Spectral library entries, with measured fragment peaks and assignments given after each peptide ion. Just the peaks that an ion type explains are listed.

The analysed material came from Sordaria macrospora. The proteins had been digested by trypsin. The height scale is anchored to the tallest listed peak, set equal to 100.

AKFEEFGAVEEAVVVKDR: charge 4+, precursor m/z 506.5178
171.113 (9) internal AV; 175.119 (23) y1+;
183.112 (5) b2-NH3+; 201.089 (5) internal EA;
201.123 (14) internal VE-CO; 205.096 (4) internal FG;
228.133 (6) internal GAV; 229.118 (16) internal VE;
231.095 (5) internal EE-CO; 241.081 (9) internal EE-H2O;
249.123 (7) internal FE-CO; 259.091 (10) internal EE;
277.118 (11) internal FE; 290.146 (6) y2+;
300.156 (5) internal AVE; 312.119 (10) internal EEA-H2O;
330.129 (15) internal EEA; 347.206 (5) b3+;
358.160 (5) internal VEE; 406.161 (12) internal FEE;
418.241 (25) y3+; 429.198 (12) internal AVEE;
476.251 (4) b4+; 517.308 (57) y4+;
587.284 (7) b5-H2O+; 605.293 (16) b5+;
616.378 (100) y5+; 715.448 (50) y6+;
752.354 (4) b6+; 786.482 (71) y7+;
791.377 (9) b7-H2O+; 809.382 (22) b7+;
862.406 (6) b8-H2O+; 880.421 (30) b8+;
897.507 (17) y8-H2O+; 915.524 (58) y8+;
1044.567 (83) y9+; 1143.647 (36) y10+;
1214.672 (8) y11+; 1271.698 (18) y12+
ID confidence: almost certain

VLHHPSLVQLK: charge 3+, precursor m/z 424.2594
101.071 (9) immonium Q; 110.071 (47) immonium H;
129.102 (24) y1-H2O+; 130.086 (12) y1-NH3+;
147.113 (17) y1+; 185.092 (5) internal PS;
185.165 (51) a2+; 213.159 (7) b2+;
223.155 (4) internal LH-CO; 228.134 (5) internal VQ;
235.120 (6) internal HP; 247.130 (10) internal HH-CO;
251.150 (22) internal LH; 260.196 (9) y2+;
275.125 (48) internal HH; 280.165 (5) internal PSL-H2O;
298.176 (5) internal PSL; 341.218 (6) internal LVQ;
350.218 (17) b3+; 370.245 (6) y3-H2O+;
371.230 (7) y3-NH3+; 388.208 (19) internal LHH;
388.257 (10) y3+; 392.751 (21) y7++;
397.243 (6) internal PSLV; 452.272 (9) y8-H2O++;
487.325 (6) y4+; 525.298 (9) internal PSLVQ;
529.808 (16) y9++; 586.349 (5) y10++;
600.410 (13) y5+; 638.388 (7) internal PSLVQL;
671.359 (7) b6+; 687.436 (22) y6+;
766.473 (6) y7-H2O+; 784.492 (100) y7+;
903.534 (8) y8-H2O+; 921.552 (35) y8+
ID confidence: almost certain

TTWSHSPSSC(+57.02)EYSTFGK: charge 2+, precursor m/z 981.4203
136.074 (7) immonium Y; 147.112 (6) y1+;
159.091 (18) immonium W; 186.123 (5) y2-H2O+;
203.102 (2) b2+; 204.134 (21) y2+;
225.097 (18) internal SH; 312.128 (5) internal SHS;
351.202 (17) y3+; 371.169 (6) b3-H2O+;
452.250 (14) y4+; 458.199 (2) b4-H2O+;
476.212 (2) b4+; 498.210 (3) internal WSHS;
539.281 (15) y5+; 585.276 (11) a5+;
595.263 (13) b5-H2O+; 613.271 (11) b5+;
672.304 (7) a6+; 682.297 (13) b6-H2O+;
700.303 (32) b6+; 702.344 (12) y6+;
734.800 (6) y13-H2O++; 743.810 (9) y13++;
787.332 (3) y14++; 831.385 (2) y7+;
880.356 (6) y15++; 930.883 (3) y16++;
972.417 (17) precursor-H2O++; 991.406 (3) y8+;
1078.443 (6) y9+; 1131.436 (3) b10+;
1165.461 (5) y10+; 1244.507 (8) y11-H2O+;
1260.484 (12) b11+; 1262.538 (100) y11+;
1331.535 (6) y12-H2O+; 1349.564 (55) y12+;
1405.536 (2) b12-H2O+; 1423.540 (7) b12+;
1486.621 (17) y13+; 1510.597 (3) b13+;
1573.649 (10) y14+; 1593.598 (5) b14-H2O+;
1611.608 (4) b14+; 1740.681 (3) b15-H2O+;
1758.678 (2) b15+; 1759.718 (2) y15+
ID confidence: almost certain

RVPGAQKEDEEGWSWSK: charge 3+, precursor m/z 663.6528
147.110 (36) y1+; 159.091 (41) immonium W;
216.134 (8) y2-H2O+; 228.182 (25) a2+;
234.145 (51) y2+; 256.176 (58) b2+;
410.252 (22) b4+; 420.224 (26) y3+;
424.739 (9) b8-H2O++; 433.745 (29) b8++;
453.291 (17) a5+; 481.288 (65) b5+;
491.260 (36) b9++; 507.255 (28) y4+;
581.347 (22) a6+; 609.347 (100) b6+;
690.802 (8) y11++; 693.323 (7) y5+;
737.439 (21) b7+; 746.317 (8) y12-NH3++;
750.355 (47) y6+; 785.360 (9) b14++;
879.397 (34) y7+; 1008.445 (29) y8+;
1123.471 (61) y9+; 1234.495 (15) y10-H2O+;
1252.513 (39) y10+; 1380.587 (8) y11+
ID confidence: almost certain

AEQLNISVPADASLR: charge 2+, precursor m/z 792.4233
173.092 (5) a2+; 175.119 (6) y1+;
197.128 (1) internal VP; 200.140 (1) internal LN-CO;
201.087 (10) b2+; 214.155 (3) internal QL-CO;
228.134 (6) internal LN; 240.097 (2) internal EQ-H2O;
242.150 (5) internal QL; 258.109 (3) internal EQ;
284.125 (1) internal PAD; 311.133 (1) b3-H2O+;
329.146 (28) b3+; 341.219 (1) internal LNI;
356.193 (5) y7-H2O++; 375.233 (2) y3+;
414.235 (3) a4+; 442.231 (6) b4+;
446.271 (19) y4+; 449.238 (1) y9-H2O++;
539.246 (6) b5-NH3+; 556.269 (6) b5+;
561.300 (1) y5+; 652.329 (2) b6-NH3+;
669.357 (10) b6+; 712.361 (4) y7-NH3+;
729.391 (93) y7+; 828.459 (20) y8+;
837.443 (3) b8-H2O+; 915.488 (100) y9+;
1028.572 (27) y10+; 1125.582 (6) y11-NH3+;
1142.616 (43) y11+; 1255.701 (17) y12+
ID confidence: almost certain